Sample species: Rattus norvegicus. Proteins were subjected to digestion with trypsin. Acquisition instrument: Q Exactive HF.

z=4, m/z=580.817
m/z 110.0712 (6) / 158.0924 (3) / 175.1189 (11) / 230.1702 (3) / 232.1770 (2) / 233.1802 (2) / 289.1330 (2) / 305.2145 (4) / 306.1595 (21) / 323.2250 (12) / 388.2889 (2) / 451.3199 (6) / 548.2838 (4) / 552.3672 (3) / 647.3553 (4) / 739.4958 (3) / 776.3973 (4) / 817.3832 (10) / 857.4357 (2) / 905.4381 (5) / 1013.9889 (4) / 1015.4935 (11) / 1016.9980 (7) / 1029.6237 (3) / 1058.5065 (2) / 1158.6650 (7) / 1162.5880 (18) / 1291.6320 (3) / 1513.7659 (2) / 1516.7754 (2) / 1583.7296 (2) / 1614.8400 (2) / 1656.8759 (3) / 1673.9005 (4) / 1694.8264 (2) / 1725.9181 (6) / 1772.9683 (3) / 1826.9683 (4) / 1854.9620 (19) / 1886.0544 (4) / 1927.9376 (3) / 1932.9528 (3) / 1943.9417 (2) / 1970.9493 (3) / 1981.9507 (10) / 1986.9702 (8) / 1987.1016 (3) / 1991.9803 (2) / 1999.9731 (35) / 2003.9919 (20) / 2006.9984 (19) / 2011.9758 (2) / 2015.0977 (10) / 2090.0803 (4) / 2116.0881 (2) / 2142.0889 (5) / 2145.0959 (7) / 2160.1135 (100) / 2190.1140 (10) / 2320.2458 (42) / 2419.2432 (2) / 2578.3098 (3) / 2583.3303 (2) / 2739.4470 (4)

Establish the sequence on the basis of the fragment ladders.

The precursor, m/z 580.817 with charge state 4+, has neutral mass 2319.239 Da.

y-ion ladder, read starting at the C-terminus, from H2O plus a proton (19.018):
y1 175.1189: +156.1011 = R
y2 306.1595: +131.0406 = M
y4 548.2838: +242.1243 = a gap consistent with E + L/I
y5 647.3553: +99.0715 = V
y6 776.3973: +129.0420 = E
y7 905.4381: +129.0408 = E
y9 1162.5880: +257.1499 = a gap consistent with R + T
y10 1291.6320: +129.0440 = E
y12 1583.7296: +292.0976 = a gap consistent with E + Y
From the last y ion to the intact peptide (MH+): 736.52 = K(+304.21) with the terminal +304.21

With a proton (1.007) as the starting point, the b ladder from the N-terminus reads:
b(n) 1029.6237: +1028.6164 = a stretch of undetermined residues
b(n) 1158.6650: +129.0413 = E
b(n) 1673.9005: +515.2355 = a stretch of undetermined residues
b(n) 1772.9683: +99.0678 = V
b(n) 1886.0544: +113.0861 = L/I
b(n) 2015.0977: +129.0433 = E
Final b -> MH+ less water: 287.14 = a gap consistent with M + R, or T + W

Together the steps give (tmtpro)-K(tmtpro)<292.0976>E<257.1499>EEVLEMR, with each open stretch written as its mass. Any L could be I.

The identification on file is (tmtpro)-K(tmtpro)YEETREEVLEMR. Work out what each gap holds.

YE weighs 292.106, for the gap of 292.0976.
TR weighs 257.149, for the gap of 257.1499.
Its calculated mass is 2319.239 Da, and the precursor gives 2319.239.

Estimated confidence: firm
Identified fragments: [(175.1189, "y1 +R"), (306.1595, "y2 +M"), (548.2838, "y4 +LE"), (647.3553, "y5 +V"), (776.3973, "y6 +E"), (905.4381, "y7 +E"), (1162.5880, "y9 +TR"), (1291.6320, "y10 +E"), (1583.7296, "y12 +YE"), (1029.6237, "b3 +(tmtpro)-K(tmtpro)YE"), (1158.6650, "b4 +E"), (1673.9005, "b8"), (1772.9683, "b9 +V"), (1886.0544, "b10 +L"), (2015.0977, "b11 +E"), (158.0924, "y1-17"), (289.1330, "y2-17"), (1656.8759, "b8-17"), (1987.1016, "a11"), (2320.2458, "precursor"), (305.2145, "cleaved tag")]